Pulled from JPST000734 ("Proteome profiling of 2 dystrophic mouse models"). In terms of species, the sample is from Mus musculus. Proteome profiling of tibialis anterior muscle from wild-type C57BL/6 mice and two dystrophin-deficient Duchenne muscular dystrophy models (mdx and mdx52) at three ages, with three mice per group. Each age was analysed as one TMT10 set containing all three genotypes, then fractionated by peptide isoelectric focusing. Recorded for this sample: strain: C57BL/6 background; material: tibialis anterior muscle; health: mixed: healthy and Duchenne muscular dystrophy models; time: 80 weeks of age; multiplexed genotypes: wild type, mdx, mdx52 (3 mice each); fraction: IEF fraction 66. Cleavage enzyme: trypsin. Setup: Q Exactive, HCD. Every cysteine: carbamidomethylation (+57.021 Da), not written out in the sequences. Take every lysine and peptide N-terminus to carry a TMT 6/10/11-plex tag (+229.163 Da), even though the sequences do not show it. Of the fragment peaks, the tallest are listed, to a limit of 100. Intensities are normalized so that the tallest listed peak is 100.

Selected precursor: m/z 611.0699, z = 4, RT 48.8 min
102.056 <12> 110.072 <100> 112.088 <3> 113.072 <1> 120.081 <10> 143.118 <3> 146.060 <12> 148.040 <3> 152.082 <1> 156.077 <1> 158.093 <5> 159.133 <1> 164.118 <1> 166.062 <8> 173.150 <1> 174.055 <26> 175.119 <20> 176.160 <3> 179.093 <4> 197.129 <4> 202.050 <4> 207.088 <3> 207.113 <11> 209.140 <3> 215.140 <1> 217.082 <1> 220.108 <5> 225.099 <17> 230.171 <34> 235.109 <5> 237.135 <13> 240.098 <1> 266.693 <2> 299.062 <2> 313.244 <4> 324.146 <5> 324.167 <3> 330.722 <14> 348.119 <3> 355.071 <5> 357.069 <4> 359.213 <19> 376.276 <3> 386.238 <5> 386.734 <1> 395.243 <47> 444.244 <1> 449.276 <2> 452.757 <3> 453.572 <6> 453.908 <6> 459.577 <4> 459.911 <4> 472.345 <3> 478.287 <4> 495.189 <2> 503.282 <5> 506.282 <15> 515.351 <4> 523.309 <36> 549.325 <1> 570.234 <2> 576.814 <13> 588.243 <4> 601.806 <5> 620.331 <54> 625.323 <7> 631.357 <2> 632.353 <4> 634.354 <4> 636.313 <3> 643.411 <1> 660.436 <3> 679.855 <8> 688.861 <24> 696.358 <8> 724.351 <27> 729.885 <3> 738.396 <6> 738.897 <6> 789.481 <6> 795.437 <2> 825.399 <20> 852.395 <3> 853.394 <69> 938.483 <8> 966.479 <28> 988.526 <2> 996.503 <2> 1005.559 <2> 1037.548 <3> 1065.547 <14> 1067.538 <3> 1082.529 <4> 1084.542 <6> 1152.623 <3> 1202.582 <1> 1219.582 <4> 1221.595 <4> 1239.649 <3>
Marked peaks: y1 +R 175.119, y2^2 +K 266.693, y3 +Q 660.436, y3^2 330.722, y4 +E 789.481, y4^2 395.243, y5^2 +D 452.757, y6 +T 1005.559, y6^2 503.282, y7 +F 1152.623, y7^2 576.814, y8 +S 1239.649, y8^2 620.331, y9^2 +H 688.861, y9^3 459.577, y10^2 +V 738.396, b1 +E 359.213, b2 +F 506.282, b3 +W[Dioxidation] 724.351, b4 +E 853.394, b5 +I 966.479, b6 +V 1065.547, b7^2 +H 601.806, y1-NH3 158.093, y2-NH3 515.351, y3-NH3 643.411, y4-H2O^2 386.238, y4-NH3^2 386.734, y5-NH3^2 444.244, y6-NH3 988.526, y9-H2O^2 679.855, y10-NH3^2 729.885, b8-H2O^2 636.313, a2 478.287, a3 696.358, a4 825.399, a5 938.483, a6 1037.548, int HS-H2O 207.088, int SF-CO 207.113, int VH-CO 209.140, int TD 217.082, int HS 225.099, int SF 235.109, int VH 237.135, int VHS 324.167, int W[Dioxidation]E 348.119, int FW[Dioxidation]E 495.189, immonium E 102.056, immonium H 110.072, immonium R-NH3 112.088, immonium F 120.081, tag ion 230.171, y9^3 iso1 459.911, y10^2 iso1 738.897
Ranked matches: {"EFW[Dioxidation]EIVHSFTDEQKR": 0.90}
Modifications: dioxidation on W3; Formula: C105[13C]8H167N25[15N]2O33; Theoretical neutral mass: 2440.2429 Da; Precursor error: +3.1 ppm; Intensity explained: 77%; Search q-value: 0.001; Species: Mus musculus; Observed mass: 2440.250 Da